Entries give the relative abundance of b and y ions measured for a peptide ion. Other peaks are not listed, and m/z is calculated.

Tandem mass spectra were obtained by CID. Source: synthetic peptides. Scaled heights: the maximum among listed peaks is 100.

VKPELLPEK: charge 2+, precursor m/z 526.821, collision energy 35
```text
147.11,"1" y1;
228.17,"28" b2;
276.16,"1" y2;
284.18,"1" b5^2;
300.19,"1" y5^2;
325.22,"1" b3;
373.21,"6" y3;
389.25,"1" b7^2;
413.24,"27" y7^2;
454.27,"1" b4;
477.29,"8" y8^2;
486.29,"3" y4;
567.35,"1" b5;
599.38,"3" y5;
680.43,"4" b6;
728.42,"1" y6;
777.49,"1" b7;
825.47,"100" y7;
906.53,"2" b8;
953.57,"1" y8
```

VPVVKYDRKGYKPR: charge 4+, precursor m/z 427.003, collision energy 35
```text
175.12,"1" y1;
197.13,"1" b2;
200.64,"1" y3^2;
250.15,"1" y6^3;
262.18,"1" b5^2;
272.17,"1" y2;
282.17,"1" y4^2;
296.20,"1" b3;
302.19,"1" y7^3;
310.68,"1" y5^2;
340.53,"1" y8^3;
343.72,"1" b6^2;
362.55,"1" b9^3;
374.73,"1" y6^2;
394.88,"1" y9^3;
395.27,"1" b4;
400.27,"1" y3;
401.23,"1" b7^2;
437.58,"1" y10^3;
452.78,"1" y7^2;
470.61,"4" y11^3;
478.61,"1" b12^3;
479.28,"1" b8^2;
503.63,"26" y12^3;
510.29,"1" y8^2;
510.96,"1" b13^3;
523.36,"1" b5;
535.98,"100" y13^3;
543.33,"1" b9^2;
563.33,"1" y4;
571.84,"1" b10^2;
591.82,"1" y9^2;
620.35,"1" y5;
653.37,"1" b11^2;
655.87,"1" y10^2;
686.42,"1" b6;
705.40,"2" y11^2;
748.45,"1" y6;
801.45,"1" b7;
803.46,"1" y13^2
```

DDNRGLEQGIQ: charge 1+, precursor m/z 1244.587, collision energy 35
```text
445.24,"1" y4;
501.21,"1" b4;
558.23,"1" b5;
574.28,"1" y5;
671.31,"1" b6;
687.37,"1" y6;
744.39,"1" y7;
800.35,"10" b7;
900.49,"2" y8;
928.41,"1" b8;
985.43,"2" b9;
1014.53,"100" y9;
1098.52,"8" b10;
1129.56,"24" y10
```